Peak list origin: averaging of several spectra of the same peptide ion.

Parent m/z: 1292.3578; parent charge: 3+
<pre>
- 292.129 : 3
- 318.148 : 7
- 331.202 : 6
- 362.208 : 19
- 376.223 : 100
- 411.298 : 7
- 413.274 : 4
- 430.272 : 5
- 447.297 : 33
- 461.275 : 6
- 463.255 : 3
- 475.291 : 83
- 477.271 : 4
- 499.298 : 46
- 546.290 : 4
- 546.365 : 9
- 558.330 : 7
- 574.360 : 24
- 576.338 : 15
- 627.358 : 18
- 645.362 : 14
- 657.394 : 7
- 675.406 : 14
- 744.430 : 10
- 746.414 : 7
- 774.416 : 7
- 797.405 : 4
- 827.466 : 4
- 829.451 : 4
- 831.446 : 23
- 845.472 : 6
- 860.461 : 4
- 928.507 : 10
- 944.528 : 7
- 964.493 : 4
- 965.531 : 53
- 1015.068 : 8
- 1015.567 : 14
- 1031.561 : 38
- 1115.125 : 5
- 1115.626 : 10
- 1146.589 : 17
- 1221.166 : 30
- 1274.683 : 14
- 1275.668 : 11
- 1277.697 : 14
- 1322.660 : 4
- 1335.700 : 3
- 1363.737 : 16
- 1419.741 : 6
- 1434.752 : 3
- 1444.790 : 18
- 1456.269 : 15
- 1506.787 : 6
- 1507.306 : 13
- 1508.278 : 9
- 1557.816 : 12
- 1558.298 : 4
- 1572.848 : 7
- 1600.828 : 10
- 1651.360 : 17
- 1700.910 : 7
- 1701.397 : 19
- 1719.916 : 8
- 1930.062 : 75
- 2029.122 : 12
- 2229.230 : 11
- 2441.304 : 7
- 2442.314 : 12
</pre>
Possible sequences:
1) YVLVVTSTTGQGDLPDSIVPLFQGIKDSLGFQPNLR (confidence 0.99)
Elemental formula: C176H280N44O54
Calculated mass: 3874.0517 Da
Protein: Flavodoxin YqcA (yqcA, P65367)
Location: 51-86
Species: Escherichia coli
Order not fixed by the main ion series: Y1-L3, S7-T8, G10-Q11, G12-D13, P15-D16, S17-I18, P20-L21, G24-I25, P33-R36
Marked peaks: 376.223: b3, 411.298: internal VLVV, 413.274: internal LVVT, 447.297: a4, 475.291: b4, 499.298: y4, 546.365: a5, 574.360: b5, 627.358: y5, 657.394: b6-H2O, 675.406: b6, 744.430: b7-H2O, 774.416: y6, 831.446: y7, 845.472: b8-H2O, 860.461: y15²⁺, 944.528: y8, 965.531: y17²⁺, 1015.068: y18²⁺, 1015.567: y18²⁺ isotope, 1031.561: y9, 1115.125: y20²⁺, 1115.626: y20²⁺ isotope, 1146.589: y10, 1221.166: y22²⁺, 1274.683: y11, 1275.668: y11 isotope, 1277.697: y23²⁺, 1363.737: y25²⁺, 1434.752: b14, 1444.790: y13, 1456.269: y27²⁺, 1506.787: y28²⁺, 1507.306: y28²⁺ isotope, 1572.848: y14, 1600.828: y30²⁺, 1651.360: y31²⁺, 1700.910: y32²⁺, 1701.397: y32²⁺ isotope, 1719.916: y15, 1930.062: y17, 2029.122: y18, 2229.230: y20, 2441.304: y22, 2442.314: y22 isotope

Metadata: Material from Escherichia coli was analysed. The method of fragmentation was HCD.